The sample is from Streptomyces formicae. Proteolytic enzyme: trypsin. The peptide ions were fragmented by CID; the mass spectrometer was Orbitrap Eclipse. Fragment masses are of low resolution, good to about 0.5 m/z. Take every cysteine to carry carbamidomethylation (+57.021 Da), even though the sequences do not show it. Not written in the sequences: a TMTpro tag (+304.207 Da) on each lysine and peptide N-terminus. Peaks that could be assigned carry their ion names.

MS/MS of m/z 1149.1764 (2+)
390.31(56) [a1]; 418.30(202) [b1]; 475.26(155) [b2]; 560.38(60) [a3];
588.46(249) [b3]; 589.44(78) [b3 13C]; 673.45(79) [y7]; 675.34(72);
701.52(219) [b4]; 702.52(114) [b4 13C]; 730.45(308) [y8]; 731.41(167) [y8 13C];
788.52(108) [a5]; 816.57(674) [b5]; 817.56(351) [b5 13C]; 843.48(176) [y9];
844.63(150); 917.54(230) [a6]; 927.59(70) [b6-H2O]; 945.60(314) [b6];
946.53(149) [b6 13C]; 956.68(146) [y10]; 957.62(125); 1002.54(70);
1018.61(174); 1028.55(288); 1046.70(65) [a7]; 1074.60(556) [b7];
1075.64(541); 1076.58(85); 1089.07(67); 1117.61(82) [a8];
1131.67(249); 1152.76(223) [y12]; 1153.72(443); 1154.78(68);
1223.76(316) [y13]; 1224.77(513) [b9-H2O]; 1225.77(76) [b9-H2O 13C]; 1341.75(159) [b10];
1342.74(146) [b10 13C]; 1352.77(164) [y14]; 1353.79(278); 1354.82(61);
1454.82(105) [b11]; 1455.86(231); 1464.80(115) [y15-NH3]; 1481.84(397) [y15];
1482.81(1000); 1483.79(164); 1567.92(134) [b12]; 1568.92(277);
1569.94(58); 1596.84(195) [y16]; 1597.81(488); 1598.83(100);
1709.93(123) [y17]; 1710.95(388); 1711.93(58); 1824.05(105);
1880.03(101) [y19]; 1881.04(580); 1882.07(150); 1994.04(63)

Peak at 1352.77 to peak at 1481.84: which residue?
The peaks are 129.07 apart, matching glutamate (E) with residue mass 129.04.

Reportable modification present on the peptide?
No, nothing to report.

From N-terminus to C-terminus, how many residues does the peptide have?
Peptide length = 20 residues.

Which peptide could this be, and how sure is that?
1. LGLLDEEAPVLLGGSVLAAR [0.99]

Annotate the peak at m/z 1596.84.
m/z 1596.84 represents y16, namely the last 16 residues (DEEAPVLLGGSVLAAR), charge 1+.

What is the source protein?
N-acetylglucosamine kinase of eukaryotic type (KY5_2804, A0A291Q869), residues 251 to 270.

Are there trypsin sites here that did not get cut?
No site was missed.

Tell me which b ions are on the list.
b1, b2, b3, b4, b5, b6, b7, b10, b11 and b12.